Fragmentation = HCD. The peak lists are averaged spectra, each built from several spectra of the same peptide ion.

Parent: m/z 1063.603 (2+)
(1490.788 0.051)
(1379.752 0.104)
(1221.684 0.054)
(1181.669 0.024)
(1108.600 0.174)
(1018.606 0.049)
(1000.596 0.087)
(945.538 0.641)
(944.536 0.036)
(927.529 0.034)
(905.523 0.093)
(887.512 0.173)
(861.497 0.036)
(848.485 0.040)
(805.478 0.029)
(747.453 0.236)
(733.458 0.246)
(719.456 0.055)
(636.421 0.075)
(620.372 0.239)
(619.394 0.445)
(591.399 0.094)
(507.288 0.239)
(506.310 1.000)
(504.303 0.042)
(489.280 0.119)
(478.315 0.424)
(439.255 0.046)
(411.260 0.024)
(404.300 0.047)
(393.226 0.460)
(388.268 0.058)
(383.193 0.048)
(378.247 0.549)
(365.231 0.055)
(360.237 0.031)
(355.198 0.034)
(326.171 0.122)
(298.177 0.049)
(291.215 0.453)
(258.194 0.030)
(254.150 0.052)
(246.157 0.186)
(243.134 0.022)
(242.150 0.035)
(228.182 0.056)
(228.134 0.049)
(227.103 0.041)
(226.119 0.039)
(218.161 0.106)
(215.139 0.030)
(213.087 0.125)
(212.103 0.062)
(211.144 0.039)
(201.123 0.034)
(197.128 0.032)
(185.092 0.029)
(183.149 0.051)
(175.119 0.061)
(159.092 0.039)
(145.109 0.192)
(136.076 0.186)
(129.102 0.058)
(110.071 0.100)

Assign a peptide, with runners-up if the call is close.
[+144.1021]-TFLLQGTLYPDIIESK[+144.1021]
Est. probability: 99%
Alternatives: n/a

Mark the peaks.
b3 at 506.310, y7 at 945.538, y2 at 378.247, b2 at 393.226, y1 at 291.215, b4 at 619.394, a3 at 478.315, y5 at 733.458, y3 at 507.288, y4 at 620.372, b5 at 747.453, cleaved tag at 145.109, b1 at 246.157, imm Y at 136.076, y8 at 1108.600, b7-H2O at 887.512, PD internal at 213.087, PDI internal at 326.171, y3-H2O at 489.280, a1 at 218.161, y11 at 1379.752, a4 at 591.399, b7 at 905.523, b8-H2O at 1000.596, a5 at 719.456, a2 at 365.231, y9 at 1221.684, y12-NH3 at 1490.788, b8 at 1018.606, PDII internal at 439.255, y6 at 848.485, LQ internal at 242.150, y7-H2O at 927.529, TL-H2O internal at 197.128, y2-H2O at 360.237, TL internal at 215.139, PD-CO internal at 185.092, b9 at 1181.669, IE internal at 243.134